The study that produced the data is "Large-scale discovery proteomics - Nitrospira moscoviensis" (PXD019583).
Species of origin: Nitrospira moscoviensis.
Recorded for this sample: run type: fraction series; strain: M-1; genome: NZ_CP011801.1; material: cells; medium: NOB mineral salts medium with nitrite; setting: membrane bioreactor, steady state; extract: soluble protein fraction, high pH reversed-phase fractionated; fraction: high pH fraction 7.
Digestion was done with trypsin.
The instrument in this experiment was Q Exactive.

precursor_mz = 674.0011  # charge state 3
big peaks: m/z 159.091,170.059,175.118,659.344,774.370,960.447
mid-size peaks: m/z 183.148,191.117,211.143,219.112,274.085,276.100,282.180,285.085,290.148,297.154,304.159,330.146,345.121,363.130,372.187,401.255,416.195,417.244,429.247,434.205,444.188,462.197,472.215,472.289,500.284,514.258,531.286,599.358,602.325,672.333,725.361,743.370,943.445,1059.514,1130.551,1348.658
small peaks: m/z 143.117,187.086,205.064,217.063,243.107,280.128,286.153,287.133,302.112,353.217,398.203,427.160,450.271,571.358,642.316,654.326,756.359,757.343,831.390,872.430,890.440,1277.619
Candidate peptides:
* AGM[Oxidation]SVPIAFAVWDGANIER, probability 99%
Chemical formula: C90H138N24O27S
Monoisotopic mass: 2018.9884 Da
Precursor error: -3.4 ppm
Share of listed intensity explained: 82%
Bond coverage: 15 of 18
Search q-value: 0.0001
Protein match: Putative Nitrite oxidoreductase, membrane subunit (NITMOv2_3624, A0A0K2GGE5)
Protein positions: 284-302
Species: Nitrospira moscoviensis
Observed mass: 2018.981 Da
Order not shown by the fragments: A1-M3, P6-I7
Fragment matches: 159.091 imm(W), 175.118 y1, 183.148 PI-CO internal, 191.117 AF-CO internal, 205.064 GM[Oxidation] internal, 211.143 PI internal, 219.112 AF internal, 243.107 GAN internal, 276.100 b3, 282.180 PIA internal, 286.153 y2-H2O, 287.133 y2-NH3, 290.148 AFA internal, 302.112 WD internal, 304.159 y2, 345.121 b4-H2O, 363.130 b4, 398.203 b5-CH4SO, 417.244 y3, 429.247 PIAF internal, 434.205 a5, 444.188 b5-H2O, 462.197 b5, 472.215 y8-NH3++, 500.284 PIAFA internal, 514.258 y4-NH3, 531.286 y4, 602.325 y5, 642.316 y6-NH3, 654.326 b7-H2O, 659.344 y6, 672.333 b7, 725.361 b8-H2O, 743.370 b8, 756.359 y7-H2O, 757.343 y7-NH3, 774.370 y7, 872.430 b9-H2O, 890.440 b9, 960.447 y8, 1059.514 y9, 1130.551 y10, 1277.619 y11, 1348.658 y12